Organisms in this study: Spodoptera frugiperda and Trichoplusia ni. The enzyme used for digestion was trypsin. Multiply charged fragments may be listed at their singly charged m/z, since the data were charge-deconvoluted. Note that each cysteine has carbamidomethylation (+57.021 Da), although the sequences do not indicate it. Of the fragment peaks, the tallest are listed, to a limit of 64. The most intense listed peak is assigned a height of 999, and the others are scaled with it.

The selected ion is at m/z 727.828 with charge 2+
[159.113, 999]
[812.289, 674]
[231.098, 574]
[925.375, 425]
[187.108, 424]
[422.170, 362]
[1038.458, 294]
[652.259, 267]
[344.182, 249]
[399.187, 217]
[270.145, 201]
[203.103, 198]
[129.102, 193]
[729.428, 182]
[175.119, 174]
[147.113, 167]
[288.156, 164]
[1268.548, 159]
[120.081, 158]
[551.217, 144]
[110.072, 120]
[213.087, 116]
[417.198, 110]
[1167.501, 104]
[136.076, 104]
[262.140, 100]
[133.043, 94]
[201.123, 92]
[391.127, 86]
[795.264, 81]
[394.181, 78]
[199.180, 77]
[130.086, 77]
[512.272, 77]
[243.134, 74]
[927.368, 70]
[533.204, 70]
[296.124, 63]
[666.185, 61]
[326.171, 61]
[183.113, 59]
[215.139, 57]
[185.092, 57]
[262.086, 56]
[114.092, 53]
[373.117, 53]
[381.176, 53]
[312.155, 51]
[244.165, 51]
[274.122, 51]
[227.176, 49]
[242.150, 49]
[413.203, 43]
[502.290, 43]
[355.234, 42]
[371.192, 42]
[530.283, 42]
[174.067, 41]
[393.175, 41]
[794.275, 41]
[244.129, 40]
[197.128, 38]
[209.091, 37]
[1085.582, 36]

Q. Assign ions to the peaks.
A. y1 +K (147.113); y2 +D (262.140); y3 +C (422.170); y4 +E (551.217); y5 +T (652.259); y6 +C (812.289); y7 +I (925.375); y8 +L (1038.458); y9 +E (1167.501); y10 +T (1268.548); b2 +SV (187.108); b3 +T (288.156); b4 +E (417.198); b5 +L (530.283); y1-18 (129.102); y1-17 (130.086); y2-18 (244.129); y4-18 (533.204); y6-18 (794.275); y6-17 (795.264); b3-18 (270.145); b4-18 (399.187); b5-18 (512.272); a2 (159.113); a5 (502.290); internal-VT-18 (183.113); internal-LI-28 (199.180); internal-VT (201.123); internal-TE-28 (203.103); internal-TE-18 (213.087); internal-EL-28 (215.139); internal-LI (227.176); internal-TE (231.098); internal-EL (243.134); internal-CT (262.086); internal-IC (274.122); internal-TEL-18 (326.171); internal-TEL (344.182); internal-CTE-18 (373.117); internal-CTE (391.127); Imm-C(cam) (133.043)

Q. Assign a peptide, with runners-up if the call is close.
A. SVTELICTECDK (99%)